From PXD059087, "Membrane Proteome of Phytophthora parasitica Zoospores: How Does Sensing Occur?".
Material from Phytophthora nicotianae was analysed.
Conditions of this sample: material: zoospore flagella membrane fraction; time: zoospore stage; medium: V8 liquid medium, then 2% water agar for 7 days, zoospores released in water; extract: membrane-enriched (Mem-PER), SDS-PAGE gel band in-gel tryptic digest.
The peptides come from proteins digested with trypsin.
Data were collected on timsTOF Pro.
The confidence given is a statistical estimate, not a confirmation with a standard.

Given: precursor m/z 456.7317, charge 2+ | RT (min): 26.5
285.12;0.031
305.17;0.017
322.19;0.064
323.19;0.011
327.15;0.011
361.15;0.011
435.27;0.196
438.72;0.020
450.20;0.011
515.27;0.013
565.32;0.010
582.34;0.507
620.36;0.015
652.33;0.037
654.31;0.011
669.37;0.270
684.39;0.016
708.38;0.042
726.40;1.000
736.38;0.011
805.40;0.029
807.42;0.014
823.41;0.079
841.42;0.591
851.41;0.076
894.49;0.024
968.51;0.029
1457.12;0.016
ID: ADGSFLFR (confidence 0.99)
Mods: none | Calculated mass: 911.4501 Da | Mass error: -1.4 ppm | Explained intensity: 88% | Cleavages seen: 6 of 7 | Precursor neutral mass: 911.449 Da
Ion assignments: 322.19 y2; 435.27 y3; 582.34 y4; 669.37 y5; 726.40 y6; 841.42 y7; 305.17 y2-NH3; 565.32 y4-NH3; 708.38 y6-H2O; 823.41 y7-H2O